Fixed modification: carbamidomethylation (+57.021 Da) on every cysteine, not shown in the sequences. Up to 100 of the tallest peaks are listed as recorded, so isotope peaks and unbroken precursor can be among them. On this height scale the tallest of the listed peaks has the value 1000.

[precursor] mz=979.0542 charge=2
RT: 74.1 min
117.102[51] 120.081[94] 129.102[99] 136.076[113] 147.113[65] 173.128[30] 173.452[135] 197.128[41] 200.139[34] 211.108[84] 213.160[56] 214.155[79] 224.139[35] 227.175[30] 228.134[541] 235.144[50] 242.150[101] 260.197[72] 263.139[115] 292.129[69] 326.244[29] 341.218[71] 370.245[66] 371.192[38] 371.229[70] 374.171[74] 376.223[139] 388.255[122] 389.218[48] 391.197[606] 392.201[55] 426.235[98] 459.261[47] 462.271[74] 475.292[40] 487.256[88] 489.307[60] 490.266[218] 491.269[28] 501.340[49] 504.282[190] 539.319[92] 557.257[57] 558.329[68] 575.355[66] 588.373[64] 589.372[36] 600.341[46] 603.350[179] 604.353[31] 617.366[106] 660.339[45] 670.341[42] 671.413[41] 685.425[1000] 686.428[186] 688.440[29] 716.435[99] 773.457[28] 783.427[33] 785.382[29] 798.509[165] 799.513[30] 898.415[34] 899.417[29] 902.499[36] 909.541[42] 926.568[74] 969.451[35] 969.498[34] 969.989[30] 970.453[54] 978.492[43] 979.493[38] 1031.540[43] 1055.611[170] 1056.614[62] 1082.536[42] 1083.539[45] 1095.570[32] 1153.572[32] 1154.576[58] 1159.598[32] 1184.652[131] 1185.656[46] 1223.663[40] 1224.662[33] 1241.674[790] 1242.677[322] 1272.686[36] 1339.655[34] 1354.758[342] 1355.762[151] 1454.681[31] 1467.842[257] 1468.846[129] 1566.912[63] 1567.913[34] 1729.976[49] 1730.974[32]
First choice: VQYVLLGEEQLPSIQLK (99%)
Mods: none | Calculated monoisotopic mass: 1956.0932 Da | Error: +0.3 ppm | Matched intensity: 83% | Taxon: Sulfurospirillum multivorans | Measured neutral mass: 1956.094 Da | Order not shown by the fragments: V1-Q2
Fragment annotation: {"129.102": "y(1)-H2O", "136.076": "immonium Y", "147.113": "y(1)", "200.139": "a(2)", "211.108": "b(2)-NH3", "213.160": "VL internal", "214.155": "QL-CO internal", "227.175": "LL internal", "228.134": "b(2)", "235.144": "YV-CO internal", "242.150": "QL internal", "260.197": "y(2)", "263.139": "YV internal", "292.129": "QY internal", "326.244": "VLL internal", "370.245": "y(3)-H2O", "371.192": "EQL internal", "371.229": "y(3)-NH3", "374.171": "b(3)-NH3", "376.223": "YVL internal", "388.255": "y(3)", "391.197": "b(3)", "392.201": "b(3) 13C", "426.235": "QLPS internal", "462.271": "a(4)", "489.307": "YVLL internal", "490.266": "b(4)", "491.269": "b(4) 13C", "501.340": "y(4)", "504.282": "QYVL internal", "539.319": "PSIQL internal", "575.355": "a(5)", "588.373": "y(5)", "589.372": "y(5) 13C", "603.350": "b(5)", "604.353": "b(5) 13C", "685.425": "y(6)", "686.428": "y(6) 13C", "688.440": "a(6)", "716.435": "b(6)", "773.457": "b(7)", "798.509": "y(7)", "799.513": "y(7) 13C", "902.499": "b(8)", "909.541": "y(8)-NH3", "926.568": "y(8)", "1031.540": "b(9)", "1055.611": "y(9)", "1056.614": "y(9) 13C", "1159.598": "b(10)", "1184.652": "y(10)", "1185.656": "y(10) 13C", "1223.663": "y(11)-H2O", "1224.662": "y(11)-H2O 13C", "1241.674": "y(11)", "1242.677": "y(11) 13C", "1272.686": "b(11)", "1354.758": "y(12)", "1355.762": "y(12) 13C", "1467.842": "y(13)", "1468.846": "y(13) 13C", "1566.912": "y(14)", "1567.913": "y(14) 13C", "1729.976": "y(15)", "1730.974": "y(15) 13C"}

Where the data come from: Species listed for the study: Sulfurospirillum multivorans and Sulfurospirillum cavolei NBRC 109482. Conditions of this sample: material: cells; extract: crude extract, short SDS gel cleanup. The digestion used trypsin. These are HCD spectra acquired on Orbitrap Fusion.